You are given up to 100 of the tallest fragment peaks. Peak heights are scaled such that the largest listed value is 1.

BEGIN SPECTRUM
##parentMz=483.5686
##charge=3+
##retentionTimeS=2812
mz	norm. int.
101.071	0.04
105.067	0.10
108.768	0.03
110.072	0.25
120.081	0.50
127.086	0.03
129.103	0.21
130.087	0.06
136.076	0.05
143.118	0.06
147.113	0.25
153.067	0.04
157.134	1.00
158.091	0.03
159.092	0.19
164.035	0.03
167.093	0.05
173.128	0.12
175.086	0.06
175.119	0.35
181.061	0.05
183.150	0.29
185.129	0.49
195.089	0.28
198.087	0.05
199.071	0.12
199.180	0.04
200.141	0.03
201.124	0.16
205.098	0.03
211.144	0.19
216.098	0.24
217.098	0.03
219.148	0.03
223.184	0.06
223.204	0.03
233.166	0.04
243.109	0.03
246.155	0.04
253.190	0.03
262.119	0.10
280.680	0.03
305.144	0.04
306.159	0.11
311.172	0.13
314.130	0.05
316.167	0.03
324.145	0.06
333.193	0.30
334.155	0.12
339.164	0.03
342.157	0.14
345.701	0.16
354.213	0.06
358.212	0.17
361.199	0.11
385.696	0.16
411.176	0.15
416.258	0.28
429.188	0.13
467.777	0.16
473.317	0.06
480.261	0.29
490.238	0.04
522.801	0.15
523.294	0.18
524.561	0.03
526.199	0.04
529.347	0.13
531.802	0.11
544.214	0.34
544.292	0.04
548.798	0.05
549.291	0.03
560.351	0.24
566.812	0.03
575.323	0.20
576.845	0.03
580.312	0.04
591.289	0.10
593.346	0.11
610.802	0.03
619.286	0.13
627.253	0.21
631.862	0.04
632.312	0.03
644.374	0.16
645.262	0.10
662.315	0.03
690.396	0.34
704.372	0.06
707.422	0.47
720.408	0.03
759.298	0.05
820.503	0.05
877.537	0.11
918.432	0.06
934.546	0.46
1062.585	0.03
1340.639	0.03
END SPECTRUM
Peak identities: 147.113 y1 +K, 333.193 y2 +W, 480.261 y3 +F, 593.346 y4 +I, 690.396 y5 +P, 345.701 y5++, 195.089 b2 +HG, 342.157 b3 +F, 429.188 b4 +S, 544.214 b5 +D, 645.262 b6 +T, 759.298 b7 +N, 129.103 y1-H2O, 130.087 y1-NH3, 316.167 y2-NH3, 324.145 b3-H2O, 411.176 b4-H2O, 526.199 b5-H2O, 627.253 b6-H2O, 314.130 b6-H2O++, 167.093 a2, 358.212 internal PIF, 544.292 internal PIFW, 110.072 imm(H), 120.081 imm(F), 159.092 imm(W)
Peptide: HGFSDTNPIFWK
ID confidence: 0.99
Close rivals: none
Modifications: none | Share of listed intensity explained: 35% | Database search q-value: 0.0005 | Protein: Proteasome subunit beta (BJF96_g2190, A0A2J8DEN8) | Residues: 259-270 | Taxon: Verticillium dahliae | Neutral mass: 1447.684 Da | Residues the ladder does not order: H1-G2

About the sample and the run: The sample was obtained from Verticillium dahliae JR2. Experimental condition: strain: JR2; material: mycelium; medium: simulated xylem medium (liquid); time: 2 days. Digestion was done with trypsin. Instrument: Q Exactive HF; fragmentation: HCD.